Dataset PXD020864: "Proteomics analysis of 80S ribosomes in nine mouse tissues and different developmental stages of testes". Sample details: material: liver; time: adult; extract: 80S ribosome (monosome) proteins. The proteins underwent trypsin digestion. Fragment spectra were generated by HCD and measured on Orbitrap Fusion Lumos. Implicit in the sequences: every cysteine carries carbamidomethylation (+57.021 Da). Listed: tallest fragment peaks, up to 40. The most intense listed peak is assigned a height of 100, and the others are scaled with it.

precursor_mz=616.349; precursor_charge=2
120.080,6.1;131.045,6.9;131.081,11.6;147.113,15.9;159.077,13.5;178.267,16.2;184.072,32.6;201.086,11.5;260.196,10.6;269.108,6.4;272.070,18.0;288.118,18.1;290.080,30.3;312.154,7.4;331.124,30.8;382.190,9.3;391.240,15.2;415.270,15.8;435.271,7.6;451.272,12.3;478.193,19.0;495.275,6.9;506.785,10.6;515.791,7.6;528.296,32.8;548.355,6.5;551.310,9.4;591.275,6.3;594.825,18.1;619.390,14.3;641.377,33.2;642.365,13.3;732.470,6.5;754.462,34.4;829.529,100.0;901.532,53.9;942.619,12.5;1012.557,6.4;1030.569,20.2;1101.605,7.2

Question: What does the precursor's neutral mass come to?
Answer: Applying (m/z − 1.00728) × 2 yields 1230.683 Da.

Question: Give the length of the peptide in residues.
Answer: Residue count: 10.

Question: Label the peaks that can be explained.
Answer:
- 435.271: y3 +FLR
- 548.355: y4 +I
- 619.390: y5 +A
- 732.470: y6 +L
- 829.529: y7 +P
- 415.270: y7++
- 942.619: y8 +L
- 290.080: b2 +EC
- 272.070: b2-H2O
- 120.080: imm(F)

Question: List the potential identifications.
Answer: ECLPLAIFLR (90%)